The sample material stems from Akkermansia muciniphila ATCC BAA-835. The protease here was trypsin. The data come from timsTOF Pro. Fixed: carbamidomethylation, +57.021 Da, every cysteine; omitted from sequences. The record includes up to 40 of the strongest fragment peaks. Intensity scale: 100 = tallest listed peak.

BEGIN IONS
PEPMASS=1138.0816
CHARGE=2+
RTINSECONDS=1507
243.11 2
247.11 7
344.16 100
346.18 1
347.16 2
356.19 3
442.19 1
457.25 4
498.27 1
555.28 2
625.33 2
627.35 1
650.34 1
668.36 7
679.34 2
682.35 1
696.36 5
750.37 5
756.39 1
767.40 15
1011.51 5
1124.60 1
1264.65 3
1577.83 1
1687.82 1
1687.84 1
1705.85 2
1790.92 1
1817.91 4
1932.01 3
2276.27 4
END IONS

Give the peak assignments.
{"y2 +PM": 247.11, "y3 +P": 344.16, "y4 +L": 457.25, "y6 +GL": 627.35, "y7 +E": 756.39, "y10 +PAS": 1011.51, "y11 +L": 1124.60, "b3 +GNA": 243.11, "b4 +L": 356.19, "b7 +PTA": 625.33, "b8 +A": 696.36, "b9 +A": 767.40, "b14": 1264.65, "b19": 1705.85, "b21 +LL": 1932.01, "b8-NH3": 679.34, "b9-NH3": 750.37, "b19-H2O": 1687.84, "internal-PASEG": 442.19, "internal-PASEGL": 555.28}

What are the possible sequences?
1) GNALPTAAAPESALPASEGLLPPM [almost certain, 99%]

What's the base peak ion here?
m/z 344.16 is labelled y3, which refers to the last 3 residues (PPM), charge 1+.

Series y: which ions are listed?
y2, y3, y4, y6, y7, y10 and y11.